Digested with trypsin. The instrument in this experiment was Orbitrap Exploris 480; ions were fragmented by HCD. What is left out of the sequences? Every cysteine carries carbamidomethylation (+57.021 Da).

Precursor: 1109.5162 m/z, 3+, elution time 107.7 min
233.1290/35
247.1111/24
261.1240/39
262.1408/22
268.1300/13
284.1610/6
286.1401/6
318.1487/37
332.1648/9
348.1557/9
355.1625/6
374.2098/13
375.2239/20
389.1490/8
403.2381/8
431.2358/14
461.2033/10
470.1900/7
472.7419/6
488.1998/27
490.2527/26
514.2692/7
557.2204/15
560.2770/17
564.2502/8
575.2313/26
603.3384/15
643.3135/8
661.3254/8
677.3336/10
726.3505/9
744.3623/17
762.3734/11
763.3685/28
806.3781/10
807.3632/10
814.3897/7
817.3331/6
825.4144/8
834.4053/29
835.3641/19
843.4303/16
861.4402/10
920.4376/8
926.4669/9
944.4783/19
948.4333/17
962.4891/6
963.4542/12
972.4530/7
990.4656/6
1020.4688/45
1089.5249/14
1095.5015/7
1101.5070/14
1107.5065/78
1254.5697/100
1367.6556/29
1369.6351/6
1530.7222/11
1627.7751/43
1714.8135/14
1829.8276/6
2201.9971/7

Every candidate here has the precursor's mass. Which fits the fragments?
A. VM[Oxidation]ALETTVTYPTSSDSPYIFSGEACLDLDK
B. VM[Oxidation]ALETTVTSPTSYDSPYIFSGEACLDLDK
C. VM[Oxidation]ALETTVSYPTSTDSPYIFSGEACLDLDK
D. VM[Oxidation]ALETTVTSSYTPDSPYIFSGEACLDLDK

Which one? A, VM[Oxidation]ALETTVTYPTSSDSPYIFSGEACLDLDK.

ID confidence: 99%
Fragment assignments:
262.1408 y2
375.2239 y3
490.2527 y4
603.3384 y5
763.3685 y6
834.4053 y7
963.4542 y8
1020.4688 y9
1107.5065 y10
1254.5697 y11
1367.6556 y12
1530.7222 y13
1627.7751 y14
814.3897 y14++
1714.8135 y15
1829.8276 y16
2201.9971 y20
1101.5070 y20++
247.1111 b2
318.1487 b3
431.2358 b4
560.2770 b5
661.3254 b6
762.3734 b7
861.4402 b8
962.4891 b9
643.3135 b6-H2O
744.3623 b7-H2O
843.4303 b8-H2O
944.4783 b9-H2O
403.2381 a4
233.1290 internal-YP-CO
261.1240 internal-YP
268.1300 internal-PTS-H2O
286.1401 internal-PTS
332.1648 internal-M[Oxidation]AL
348.1557 internal-SPY
374.2098 internal-PYI
389.1490 internal-CLD
488.1998 internal-PTSSD
575.2313 internal-PTSSDS